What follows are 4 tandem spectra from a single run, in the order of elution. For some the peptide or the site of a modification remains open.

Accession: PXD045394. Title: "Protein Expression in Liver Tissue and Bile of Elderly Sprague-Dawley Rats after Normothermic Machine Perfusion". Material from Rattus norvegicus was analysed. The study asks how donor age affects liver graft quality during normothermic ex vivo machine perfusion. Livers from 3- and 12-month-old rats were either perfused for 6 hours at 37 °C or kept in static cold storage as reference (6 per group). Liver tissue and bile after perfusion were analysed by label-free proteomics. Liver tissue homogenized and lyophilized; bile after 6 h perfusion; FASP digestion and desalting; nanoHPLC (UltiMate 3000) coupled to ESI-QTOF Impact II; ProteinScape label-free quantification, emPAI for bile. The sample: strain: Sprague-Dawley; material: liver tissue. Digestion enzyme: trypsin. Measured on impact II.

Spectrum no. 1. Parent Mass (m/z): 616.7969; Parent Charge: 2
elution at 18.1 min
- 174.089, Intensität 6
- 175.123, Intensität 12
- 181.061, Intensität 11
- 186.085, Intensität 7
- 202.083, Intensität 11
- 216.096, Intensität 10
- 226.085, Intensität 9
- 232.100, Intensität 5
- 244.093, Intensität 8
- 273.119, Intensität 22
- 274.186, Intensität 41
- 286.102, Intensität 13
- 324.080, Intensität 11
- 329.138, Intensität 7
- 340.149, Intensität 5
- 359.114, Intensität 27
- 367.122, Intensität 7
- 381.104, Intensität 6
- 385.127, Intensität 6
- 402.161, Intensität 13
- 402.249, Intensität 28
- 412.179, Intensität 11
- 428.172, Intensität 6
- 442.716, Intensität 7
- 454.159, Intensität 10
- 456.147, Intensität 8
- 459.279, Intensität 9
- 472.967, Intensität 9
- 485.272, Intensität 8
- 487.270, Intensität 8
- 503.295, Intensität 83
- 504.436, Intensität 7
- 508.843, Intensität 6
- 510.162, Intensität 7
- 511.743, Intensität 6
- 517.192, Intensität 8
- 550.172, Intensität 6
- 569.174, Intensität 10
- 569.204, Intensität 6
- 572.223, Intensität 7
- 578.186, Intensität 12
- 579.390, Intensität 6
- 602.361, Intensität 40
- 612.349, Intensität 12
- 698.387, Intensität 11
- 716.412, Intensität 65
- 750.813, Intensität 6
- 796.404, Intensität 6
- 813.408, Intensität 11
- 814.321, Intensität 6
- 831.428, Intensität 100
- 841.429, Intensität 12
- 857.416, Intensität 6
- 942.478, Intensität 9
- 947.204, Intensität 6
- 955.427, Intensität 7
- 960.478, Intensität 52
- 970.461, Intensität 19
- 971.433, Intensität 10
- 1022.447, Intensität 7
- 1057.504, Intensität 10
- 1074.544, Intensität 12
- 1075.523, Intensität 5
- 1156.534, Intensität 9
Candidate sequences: none found
Measured neutral mass: 1231.579 Da

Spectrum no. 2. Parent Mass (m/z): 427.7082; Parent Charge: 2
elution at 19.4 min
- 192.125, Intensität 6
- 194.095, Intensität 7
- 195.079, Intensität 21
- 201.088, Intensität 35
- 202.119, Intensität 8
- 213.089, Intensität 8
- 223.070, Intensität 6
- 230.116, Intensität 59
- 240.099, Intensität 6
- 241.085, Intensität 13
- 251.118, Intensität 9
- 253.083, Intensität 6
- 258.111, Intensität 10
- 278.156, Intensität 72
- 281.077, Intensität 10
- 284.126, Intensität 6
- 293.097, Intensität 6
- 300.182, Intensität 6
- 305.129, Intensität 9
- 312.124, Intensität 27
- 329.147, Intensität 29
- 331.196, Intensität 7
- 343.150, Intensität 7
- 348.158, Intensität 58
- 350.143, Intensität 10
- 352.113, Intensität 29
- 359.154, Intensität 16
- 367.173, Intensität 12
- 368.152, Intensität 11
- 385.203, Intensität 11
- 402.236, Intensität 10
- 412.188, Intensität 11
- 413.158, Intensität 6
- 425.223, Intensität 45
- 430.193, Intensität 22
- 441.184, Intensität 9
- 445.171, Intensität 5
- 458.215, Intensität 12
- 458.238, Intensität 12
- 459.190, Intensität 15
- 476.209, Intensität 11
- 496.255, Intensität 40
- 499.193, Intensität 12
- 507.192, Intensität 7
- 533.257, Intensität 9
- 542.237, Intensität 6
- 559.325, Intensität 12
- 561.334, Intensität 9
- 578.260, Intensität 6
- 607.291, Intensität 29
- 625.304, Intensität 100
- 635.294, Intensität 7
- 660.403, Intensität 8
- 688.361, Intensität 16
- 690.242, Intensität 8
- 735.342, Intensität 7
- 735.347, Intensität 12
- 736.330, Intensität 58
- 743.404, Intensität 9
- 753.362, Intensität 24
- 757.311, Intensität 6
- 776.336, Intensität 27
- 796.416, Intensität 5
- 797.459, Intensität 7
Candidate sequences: not identified
Measured neutral mass: 853.402 Da

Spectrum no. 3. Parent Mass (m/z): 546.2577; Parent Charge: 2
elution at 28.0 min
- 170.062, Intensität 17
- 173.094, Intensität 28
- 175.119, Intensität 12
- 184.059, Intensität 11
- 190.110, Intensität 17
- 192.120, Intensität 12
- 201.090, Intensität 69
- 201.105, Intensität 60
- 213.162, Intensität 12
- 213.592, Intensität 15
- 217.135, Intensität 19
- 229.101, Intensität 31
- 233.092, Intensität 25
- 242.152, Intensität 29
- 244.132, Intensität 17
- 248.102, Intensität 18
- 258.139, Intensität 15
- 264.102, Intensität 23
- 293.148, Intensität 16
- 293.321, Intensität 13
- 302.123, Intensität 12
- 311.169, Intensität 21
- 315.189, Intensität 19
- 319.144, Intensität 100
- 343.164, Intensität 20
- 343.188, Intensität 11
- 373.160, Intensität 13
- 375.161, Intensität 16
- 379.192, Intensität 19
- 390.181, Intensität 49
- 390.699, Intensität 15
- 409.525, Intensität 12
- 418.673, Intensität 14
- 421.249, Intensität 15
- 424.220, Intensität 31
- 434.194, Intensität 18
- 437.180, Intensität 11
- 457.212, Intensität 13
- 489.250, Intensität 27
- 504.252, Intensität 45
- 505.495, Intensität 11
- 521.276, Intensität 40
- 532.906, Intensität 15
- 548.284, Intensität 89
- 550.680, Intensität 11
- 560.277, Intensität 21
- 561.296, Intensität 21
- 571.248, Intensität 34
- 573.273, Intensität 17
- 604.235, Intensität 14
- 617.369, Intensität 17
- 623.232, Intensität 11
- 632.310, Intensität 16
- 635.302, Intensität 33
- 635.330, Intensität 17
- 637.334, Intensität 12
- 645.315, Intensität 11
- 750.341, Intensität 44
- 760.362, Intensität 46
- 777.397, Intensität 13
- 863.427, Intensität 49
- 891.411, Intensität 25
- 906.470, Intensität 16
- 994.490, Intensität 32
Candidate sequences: none found
Measured neutral mass: 1090.501 Da

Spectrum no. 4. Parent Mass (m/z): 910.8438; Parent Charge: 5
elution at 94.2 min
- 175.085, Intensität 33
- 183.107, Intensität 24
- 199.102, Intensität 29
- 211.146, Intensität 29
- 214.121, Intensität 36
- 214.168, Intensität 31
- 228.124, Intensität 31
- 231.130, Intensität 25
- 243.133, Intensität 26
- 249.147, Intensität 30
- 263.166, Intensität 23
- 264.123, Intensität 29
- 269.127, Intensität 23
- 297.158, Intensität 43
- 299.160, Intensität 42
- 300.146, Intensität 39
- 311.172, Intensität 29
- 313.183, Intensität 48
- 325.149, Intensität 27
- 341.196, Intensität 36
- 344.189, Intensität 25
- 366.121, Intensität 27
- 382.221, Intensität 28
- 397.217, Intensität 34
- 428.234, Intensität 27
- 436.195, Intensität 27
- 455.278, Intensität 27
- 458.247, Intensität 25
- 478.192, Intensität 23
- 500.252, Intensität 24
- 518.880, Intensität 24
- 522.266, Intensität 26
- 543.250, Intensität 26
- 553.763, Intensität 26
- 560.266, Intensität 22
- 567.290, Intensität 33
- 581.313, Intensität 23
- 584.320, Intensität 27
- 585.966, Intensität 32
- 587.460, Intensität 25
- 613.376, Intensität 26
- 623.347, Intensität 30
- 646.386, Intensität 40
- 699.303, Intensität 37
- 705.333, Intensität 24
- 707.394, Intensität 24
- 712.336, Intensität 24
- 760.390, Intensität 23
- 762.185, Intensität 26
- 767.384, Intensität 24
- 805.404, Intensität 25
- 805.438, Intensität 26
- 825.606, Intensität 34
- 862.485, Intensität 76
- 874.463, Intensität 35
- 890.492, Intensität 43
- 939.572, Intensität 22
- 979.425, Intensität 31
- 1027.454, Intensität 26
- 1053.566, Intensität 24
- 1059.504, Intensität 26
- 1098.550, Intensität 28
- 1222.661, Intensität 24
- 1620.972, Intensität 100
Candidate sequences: no reliable match
Measured neutral mass: 4549.183 Da